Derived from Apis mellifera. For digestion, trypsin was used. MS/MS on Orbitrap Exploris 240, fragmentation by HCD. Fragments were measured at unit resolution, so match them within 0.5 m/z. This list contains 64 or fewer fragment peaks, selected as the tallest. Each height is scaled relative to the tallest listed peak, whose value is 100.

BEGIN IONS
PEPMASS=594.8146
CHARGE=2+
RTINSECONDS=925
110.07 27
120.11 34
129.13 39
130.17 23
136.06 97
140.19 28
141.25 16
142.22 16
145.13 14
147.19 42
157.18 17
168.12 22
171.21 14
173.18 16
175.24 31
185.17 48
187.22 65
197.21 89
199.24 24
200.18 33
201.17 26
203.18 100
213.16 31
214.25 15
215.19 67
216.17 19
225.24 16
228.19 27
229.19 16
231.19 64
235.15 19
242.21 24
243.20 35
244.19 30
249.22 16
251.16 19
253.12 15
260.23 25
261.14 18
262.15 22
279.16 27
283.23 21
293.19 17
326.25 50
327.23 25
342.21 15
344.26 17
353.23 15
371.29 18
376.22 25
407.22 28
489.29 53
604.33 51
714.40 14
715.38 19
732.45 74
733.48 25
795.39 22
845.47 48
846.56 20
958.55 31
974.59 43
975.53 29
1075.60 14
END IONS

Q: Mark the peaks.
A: 175.24 y1 +R, 262.15 y2 +S, 376.22 y3 +N, 489.29 y4 +I, 604.33 y5 +D, 732.45 y6 +Q, 845.47 y7 +I, 974.59 y8 +E, 1075.60 y9 +T, 215.19 b2 +LT, 344.26 b3 +E, 157.18 y1-H2O, 714.40 y6-H2O, 715.38 y6-NH3, 197.21 b2-H2O, 326.25 b3-H2O, 795.39 b7-H2O, 187.22 a2, 733.48 y6 iso1, 846.56 y7 iso1, 975.53 y8 iso1

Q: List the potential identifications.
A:
* LTEIQDINSR, confident, 99%